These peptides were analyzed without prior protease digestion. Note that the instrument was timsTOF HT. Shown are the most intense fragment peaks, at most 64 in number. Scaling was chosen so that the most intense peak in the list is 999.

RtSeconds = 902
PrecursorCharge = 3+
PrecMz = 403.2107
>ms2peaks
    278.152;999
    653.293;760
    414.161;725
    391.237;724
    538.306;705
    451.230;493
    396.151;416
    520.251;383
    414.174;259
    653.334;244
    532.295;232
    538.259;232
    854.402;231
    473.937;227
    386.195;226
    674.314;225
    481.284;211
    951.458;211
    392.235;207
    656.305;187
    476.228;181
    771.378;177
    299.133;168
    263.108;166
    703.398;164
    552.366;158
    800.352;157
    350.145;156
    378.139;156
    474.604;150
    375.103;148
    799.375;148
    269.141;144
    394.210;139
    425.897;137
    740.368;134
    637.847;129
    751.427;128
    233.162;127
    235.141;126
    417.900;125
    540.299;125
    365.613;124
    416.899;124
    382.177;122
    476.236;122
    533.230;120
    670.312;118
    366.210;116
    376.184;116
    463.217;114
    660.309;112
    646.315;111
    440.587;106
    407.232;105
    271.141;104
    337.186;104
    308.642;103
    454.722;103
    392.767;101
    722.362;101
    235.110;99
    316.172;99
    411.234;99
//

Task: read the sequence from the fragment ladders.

In neutral form, the 3+ precursor at m/z 403.2107 has a mass of 1206.610 Da.

Start at 19.018 (water plus a proton) and follow the y series from the C-terminus:
y2 278.152: +259.134 = possibly K + M
y3 391.237: +113.085 = L/I
y4 538.306: +147.069 = F
y5 653.334: +115.028 = D
y6 740.368: +87.034 = S
y ion 854.402: +114.034 = tentatively N, or G + G
y ion 951.458: +97.056 = P
Remainder from the last y ion to MH+: 256.16 = possibly K + Q

The b ladder begins at 1.007 (a proton) and is read from the N-terminus:
b ion 411.234: +410.227 = a stretch that the mass alone does not identify
b ion 670.312: +259.078 = a stretch that the mass alone does not identify

From b 411.234, y 854.402 and the neutral mass: 57.01 = G
From b 411.234, y 740.368 and the neutral mass: 57.02 = G

The steps fix [256.16]PGGSDFL[259.134], where a mass stands for residues that they leave open. Mass does not tell L from I, so L stands for either.

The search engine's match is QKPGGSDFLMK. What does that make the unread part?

QK accounts for the 256.16 gap (calc. 256.154).
MK accounts for the 259.134 gap (calc. 259.135).
The whole peptide comes to 1206.607 Da, against 1206.610 measured.

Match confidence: 99%
Matched peaks:
y2 +MK: 278.152
y3 +L: 391.237
y4 +F: 538.306
y5 +D: 653.334
y6 +S: 740.368
y8 +GG: 854.402
y9 +P: 951.458
y9 2+: 476.236
b4: 411.234
b7 +GSD: 670.312
y6-H2O: 722.362
b3-NH3: 337.186
b4-NH3: 394.210
b5-NH3: 451.230
b6-NH3: 538.259
b6-H2O 2+: 269.141
b7-NH3: 653.293
b8-H2O: 799.375
b8-NH3: 800.352
PGGS internal: 299.133
DFL internal: 376.184
PGGSD internal: 414.161
SDFL internal: 463.217